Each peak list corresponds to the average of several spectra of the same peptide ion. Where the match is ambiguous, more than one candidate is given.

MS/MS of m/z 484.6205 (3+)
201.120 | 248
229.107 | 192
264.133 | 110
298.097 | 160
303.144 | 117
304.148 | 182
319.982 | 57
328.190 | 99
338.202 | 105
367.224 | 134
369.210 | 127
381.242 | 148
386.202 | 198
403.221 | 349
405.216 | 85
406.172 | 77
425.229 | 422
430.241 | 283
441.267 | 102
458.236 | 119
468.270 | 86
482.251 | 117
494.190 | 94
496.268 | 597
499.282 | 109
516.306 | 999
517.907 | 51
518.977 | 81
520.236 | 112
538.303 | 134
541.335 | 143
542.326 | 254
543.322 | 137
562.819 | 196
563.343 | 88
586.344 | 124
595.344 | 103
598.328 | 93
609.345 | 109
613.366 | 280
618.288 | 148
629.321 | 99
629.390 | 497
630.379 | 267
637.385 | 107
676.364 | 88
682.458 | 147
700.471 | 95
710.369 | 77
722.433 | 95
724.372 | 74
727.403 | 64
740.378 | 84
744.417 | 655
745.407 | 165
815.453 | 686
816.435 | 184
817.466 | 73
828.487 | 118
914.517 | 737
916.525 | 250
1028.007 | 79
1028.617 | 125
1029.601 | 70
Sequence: DLVPIVADLLVER [very strong]
Modifications: none; Matched intensity: 54%; Cleavages seen: 9 of 12; Organism: Zea mays; Residues whose order the peaks leave open: D1-V3, E12-R13
Peaks accounted for: 201.120 [a2]; 304.148 [y2]; 328.190 [b3]; 381.242 [internal PIVA]; 386.202 [y3-NH3]; 403.221 [y3]; 425.229 [b4]; 441.267 [internal DLLV]; 496.268 [internal PIVAD]; 499.282 [y4-NH3]; 516.306 [y4]; 538.303 [b5]; 562.819 [y10²⁺]; 609.345 [internal PIVADL]; 629.390 [y5]; 637.385 [b6]; 727.403 [y6-NH3]; 744.417 [y6]; 815.453 [y7]; 914.517 [y8]

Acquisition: The biological material was derived from Zea mays. Fragmented by CID.